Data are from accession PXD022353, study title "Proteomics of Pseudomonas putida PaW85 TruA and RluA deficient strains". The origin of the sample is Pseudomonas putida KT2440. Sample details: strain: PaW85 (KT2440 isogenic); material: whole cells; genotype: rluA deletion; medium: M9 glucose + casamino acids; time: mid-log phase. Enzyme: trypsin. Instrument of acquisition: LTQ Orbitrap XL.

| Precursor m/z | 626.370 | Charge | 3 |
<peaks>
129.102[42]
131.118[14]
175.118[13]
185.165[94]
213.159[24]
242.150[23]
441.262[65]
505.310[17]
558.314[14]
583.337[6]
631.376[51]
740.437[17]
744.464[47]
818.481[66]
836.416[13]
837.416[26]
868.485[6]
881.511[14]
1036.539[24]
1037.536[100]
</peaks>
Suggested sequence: LQGVKINDKHIETILR [fairly high, 90%]
PTMs: none
Formula: C83H145N25O24
Theoretical neutral mass: 1876.0894 Da
Backbone bonds with an ion: 7 of 15
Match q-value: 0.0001
Source protein: DNA-directed RNA polymerase subunit beta' (rpoC, Q88QP1)
Protein positions: 1243-1258
Protein's organism: Pseudomonas putida
Precursor neutral mass: 1876.088 Da
Fragment annotation:
175.118,y1
242.150,b2
441.262,y7++
505.310,y8++
558.314,b10-H2O++
631.376,y5
740.437,y12++
744.464,y6
818.481,y14++
868.485,b8
881.511,y7